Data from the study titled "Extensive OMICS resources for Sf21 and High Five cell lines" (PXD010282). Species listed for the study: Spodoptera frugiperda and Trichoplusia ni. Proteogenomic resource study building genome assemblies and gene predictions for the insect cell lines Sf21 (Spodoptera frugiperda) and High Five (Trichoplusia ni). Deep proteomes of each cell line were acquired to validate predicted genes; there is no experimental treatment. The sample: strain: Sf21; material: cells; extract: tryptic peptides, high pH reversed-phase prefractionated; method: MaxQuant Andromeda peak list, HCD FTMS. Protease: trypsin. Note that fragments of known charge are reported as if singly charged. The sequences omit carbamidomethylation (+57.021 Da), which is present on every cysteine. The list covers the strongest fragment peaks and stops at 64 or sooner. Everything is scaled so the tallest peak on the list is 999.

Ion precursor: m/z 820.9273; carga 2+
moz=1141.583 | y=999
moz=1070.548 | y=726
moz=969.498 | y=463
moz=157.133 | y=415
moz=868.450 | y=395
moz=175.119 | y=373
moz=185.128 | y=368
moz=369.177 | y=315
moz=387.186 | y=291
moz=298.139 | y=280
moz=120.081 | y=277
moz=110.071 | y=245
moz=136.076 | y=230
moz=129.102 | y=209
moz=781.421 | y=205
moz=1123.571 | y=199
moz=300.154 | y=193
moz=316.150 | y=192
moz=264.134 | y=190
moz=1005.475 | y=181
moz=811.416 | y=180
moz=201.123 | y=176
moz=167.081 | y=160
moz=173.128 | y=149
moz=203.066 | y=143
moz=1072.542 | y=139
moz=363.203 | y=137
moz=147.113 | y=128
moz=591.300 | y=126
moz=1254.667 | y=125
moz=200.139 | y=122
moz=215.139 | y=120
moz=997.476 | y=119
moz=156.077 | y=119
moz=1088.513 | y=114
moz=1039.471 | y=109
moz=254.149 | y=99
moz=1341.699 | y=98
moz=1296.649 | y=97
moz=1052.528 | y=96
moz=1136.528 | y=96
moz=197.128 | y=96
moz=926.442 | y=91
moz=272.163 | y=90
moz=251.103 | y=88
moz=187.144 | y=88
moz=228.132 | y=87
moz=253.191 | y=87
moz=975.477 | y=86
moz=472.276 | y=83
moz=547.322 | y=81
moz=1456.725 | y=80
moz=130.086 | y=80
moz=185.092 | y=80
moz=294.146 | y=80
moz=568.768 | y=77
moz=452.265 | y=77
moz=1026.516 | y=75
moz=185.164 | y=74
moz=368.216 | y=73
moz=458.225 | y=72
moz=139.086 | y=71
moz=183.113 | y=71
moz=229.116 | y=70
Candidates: {"ALDSLATTSSFTGTLR": 0.99}
Calculated mass: 1639.8417 Da
Error: -1.0 ppm
Share of listed intensity explained: 64%
Bonds covered: 10 of 15
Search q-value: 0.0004
Species: Spodoptera frugiperda
Precursor neutral mass: 1639.840 Da
Order not fixed by the main ion series: A1-L2, S10-F11, T12-L15
Fragment ions: imm. F (120.081), a2 (157.133), int SL-CO (173.128), y1 (175.119), int SL-H2O (183.113), b2 (185.128), int TL-CO (187.144), int TL-H2O (197.128), int SL (201.123), int DS (203.066), int TL (215.139), int LD (229.116), a3 (272.163), int LDS-H2O (298.139), b3 (300.154), int LDS (316.150), b4-H2O (369.177), b4 (387.186), y5 (547.322), y7 (781.421), y8 (868.450), y9 (969.498), y10-H2O (1052.528), y10 (1070.548), y11-H2O (1123.571), y11 (1141.583), y12 (1254.667), y13 (1341.699), y14 (1456.725)